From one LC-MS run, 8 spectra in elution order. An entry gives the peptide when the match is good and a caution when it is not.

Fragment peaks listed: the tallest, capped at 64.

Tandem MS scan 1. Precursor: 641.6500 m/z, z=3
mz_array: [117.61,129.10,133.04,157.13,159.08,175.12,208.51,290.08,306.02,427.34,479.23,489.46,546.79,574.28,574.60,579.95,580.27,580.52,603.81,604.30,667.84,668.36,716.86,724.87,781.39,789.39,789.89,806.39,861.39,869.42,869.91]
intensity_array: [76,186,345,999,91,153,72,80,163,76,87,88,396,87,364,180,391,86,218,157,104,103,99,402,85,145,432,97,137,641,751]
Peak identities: y(1) at 175.12, y(9)(2+) at 546.79, y(10)(2+) at 604.30, y(13)(2+) at 789.89, y(14)(2+) at 869.91, y(14)(3+) at 580.27, y(12)-NH3(2+) at 716.86, y(14)-NH3(2+) at 861.39, a(2) at 157.13, int(C(+57.02)E) at 290.08, imm. C(cam) at 133.04
ID: AIC(+57.02)ENKN(+0.98)GNPHRENLR [55%]; alternatively AIC(+57.02)ENKNGNPHRENLR with an M+1 precursor [30%]
Protein match: Angiogenin (ANG, P03950)

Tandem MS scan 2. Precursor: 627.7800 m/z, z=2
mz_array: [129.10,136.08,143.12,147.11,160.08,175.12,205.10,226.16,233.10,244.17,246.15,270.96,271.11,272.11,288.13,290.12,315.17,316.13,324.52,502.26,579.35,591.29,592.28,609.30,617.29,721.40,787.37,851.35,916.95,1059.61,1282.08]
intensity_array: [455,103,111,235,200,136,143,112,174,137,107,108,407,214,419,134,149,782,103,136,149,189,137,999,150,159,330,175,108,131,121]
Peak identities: y(1) at 147.11, y(2) at 244.17, y(6) at 502.26, y(7) at 617.29, y(9) at 851.35, b(2) at 233.10, b(3) at 290.12, y(1)-H2O at 129.10, y(2)-H2O at 226.16, b(3)-H2O at 272.11, a(2) at 205.10
ID: MTGLSM(+15.99)DGGGSPK with an M+1 precursor [99%]
Elemental formula: C49H84N14O20S2
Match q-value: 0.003
Protein match: Sodium/potassium-transporting ATPase subunit gamma (FXYD2, P54710)

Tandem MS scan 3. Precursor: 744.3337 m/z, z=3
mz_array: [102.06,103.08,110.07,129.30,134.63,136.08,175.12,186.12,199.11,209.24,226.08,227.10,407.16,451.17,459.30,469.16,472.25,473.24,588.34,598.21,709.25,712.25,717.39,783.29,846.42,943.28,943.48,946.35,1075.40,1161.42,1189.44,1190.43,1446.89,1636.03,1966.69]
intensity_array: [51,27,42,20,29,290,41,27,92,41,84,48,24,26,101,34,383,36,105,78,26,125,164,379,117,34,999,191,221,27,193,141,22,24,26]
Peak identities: y(1) at 175.12, y(4) at 459.30, y(5) at 588.34, y(6) at 717.39, y(7) at 846.42, y(8) at 943.48, y(8)(2+) at 472.25, b(4) at 469.16, b(5) at 598.21, b(6) at 712.25, b(7) at 783.29, b(8) at 946.35, b(9) at 1075.40, b(10) at 1189.44, b(4)-H2O(2+) at 226.08, int(GK) at 186.12, int(PE-CO) at 199.11, int(PE) at 227.10, imm. E at 102.06, imm. H at 110.07, imm. Y at 136.08
ID: (+27.99)-SSEHENAYENVPEEEGKVR [55%]; alternatively SS(+27.99)EHENAYENVPEEEGKVR [15%]; alternatively S(+27.99)SEHENAYENVPEEEGKVR [15%]
Protein match: PDZK1-interacting protein 1 (PDZK1IP1, Q13113)

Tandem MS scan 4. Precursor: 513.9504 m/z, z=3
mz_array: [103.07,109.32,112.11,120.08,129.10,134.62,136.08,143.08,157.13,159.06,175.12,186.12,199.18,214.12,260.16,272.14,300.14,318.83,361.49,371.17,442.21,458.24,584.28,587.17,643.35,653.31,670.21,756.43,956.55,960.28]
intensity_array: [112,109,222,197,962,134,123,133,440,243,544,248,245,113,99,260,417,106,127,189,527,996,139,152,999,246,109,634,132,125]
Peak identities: y(1) at 175.12, y(4) at 458.24, y(6) at 643.35, y(7) at 756.43, y(9) at 956.55, b(2) at 300.14, b(3) at 371.17, b(4) at 442.21, b(6) at 584.28, b(7)-H2O at 653.31, a(1) at 112.11, a(2) at 272.14, int(AA) at 143.08, int(GK) at 186.12, int(AAA) at 214.12
ID: (+26.02)-LC(+57.02)AAAASILGKPADR [90%]
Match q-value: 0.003

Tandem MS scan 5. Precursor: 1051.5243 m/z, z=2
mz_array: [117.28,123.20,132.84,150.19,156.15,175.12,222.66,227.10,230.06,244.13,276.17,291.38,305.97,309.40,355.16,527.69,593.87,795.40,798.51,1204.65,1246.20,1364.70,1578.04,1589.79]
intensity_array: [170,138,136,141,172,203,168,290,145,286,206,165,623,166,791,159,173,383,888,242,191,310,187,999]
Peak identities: y(1) at 175.12, y(7) at 798.51, y(11) at 1204.65, y(12) at 1364.70, y(14) at 1589.79, y(14)(2+) at 795.40, int(PE) at 227.10, int(PEQ) at 355.16
ID: GTPEQPQC(+57.02)GFSN(+0.98)AVVQILR [90%]
Elemental formula: C90H144N26O30S
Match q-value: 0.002
Protein match: Glutaredoxin-related protein 5, mitochondrial (GLRX5, Q86SX6)

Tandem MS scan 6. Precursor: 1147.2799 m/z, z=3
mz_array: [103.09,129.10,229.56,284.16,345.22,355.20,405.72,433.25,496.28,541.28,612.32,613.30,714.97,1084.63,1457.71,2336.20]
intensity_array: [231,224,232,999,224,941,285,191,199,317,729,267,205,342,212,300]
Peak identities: y(3) at 345.22, y(10) at 1084.63, b(3) at 284.16, b(4) at 355.20, b(5) at 541.28, b(6) at 612.32, y(1)-H2O at 129.10
ID: (+42.01)-LAGAWASEAYSPQGLKPVVSTEAPPIIFATPTK [40%]

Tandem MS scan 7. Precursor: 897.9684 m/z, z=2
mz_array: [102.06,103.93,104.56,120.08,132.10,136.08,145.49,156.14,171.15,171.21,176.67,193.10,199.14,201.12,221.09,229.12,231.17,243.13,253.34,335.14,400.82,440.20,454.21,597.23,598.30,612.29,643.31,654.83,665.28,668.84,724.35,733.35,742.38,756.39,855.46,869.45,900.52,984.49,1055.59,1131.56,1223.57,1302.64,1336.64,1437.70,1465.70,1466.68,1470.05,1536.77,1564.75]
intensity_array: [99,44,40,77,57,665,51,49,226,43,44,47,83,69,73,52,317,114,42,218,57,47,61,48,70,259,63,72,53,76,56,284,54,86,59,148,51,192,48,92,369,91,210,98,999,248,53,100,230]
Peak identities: y(1) at 132.10, y(2) at 231.17, b(2) at 221.09, b(3) at 335.14, b(5) at 597.23, b(10) at 1223.57, b(10)(2+) at 612.29, b(11) at 1336.64, b(11)(2+) at 668.84, b(12) at 1465.70, b(12)(2+) at 733.35, b(13) at 1564.75, b(12)-H2O(2+) at 724.35, a(2) at 193.10, a(12) at 1437.70, a(13) at 1536.77, int(VV-CO) at 171.15, int(VV) at 199.14, int(DI-CO) at 201.12, int(DI) at 229.12, int(EL) at 243.13, imm. E at 102.06, imm. F at 120.08, imm. Y at 136.08
ID: YGNFDILRDELEVVL [99%]
Elemental formula: C82H127N19O26
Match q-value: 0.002
Protein match: Neprilysin (MME, P08473)
Peptide ends: one end was not made by the enzyme

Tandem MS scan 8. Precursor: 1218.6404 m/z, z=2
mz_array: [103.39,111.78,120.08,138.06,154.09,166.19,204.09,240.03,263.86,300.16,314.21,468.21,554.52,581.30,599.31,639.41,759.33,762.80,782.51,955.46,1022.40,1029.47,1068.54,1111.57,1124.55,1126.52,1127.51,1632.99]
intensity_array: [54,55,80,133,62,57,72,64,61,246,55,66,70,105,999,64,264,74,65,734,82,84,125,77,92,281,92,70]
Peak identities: y(6) at 759.33, y(8) at 955.46, y(9) at 1068.54, b(3) at 300.16, b(6) at 599.31, b(6)-H2O at 581.30
ID: IEGIADLGEMILLLPVC(+57.02)PPEEK [60%]

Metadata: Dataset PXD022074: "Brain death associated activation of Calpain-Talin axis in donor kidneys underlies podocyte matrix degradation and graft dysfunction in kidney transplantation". The origin of the sample is Homo sapiens. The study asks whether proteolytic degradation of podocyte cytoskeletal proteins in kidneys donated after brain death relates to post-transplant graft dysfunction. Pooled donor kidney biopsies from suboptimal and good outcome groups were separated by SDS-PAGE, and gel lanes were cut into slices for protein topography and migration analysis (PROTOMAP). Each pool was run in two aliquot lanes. Experimental condition: run type: fraction series; material: kidney cortex biopsy, pooled; fraction: gel slice 23. The digest was prepared with trypsin. MS used: Q Exactive HF.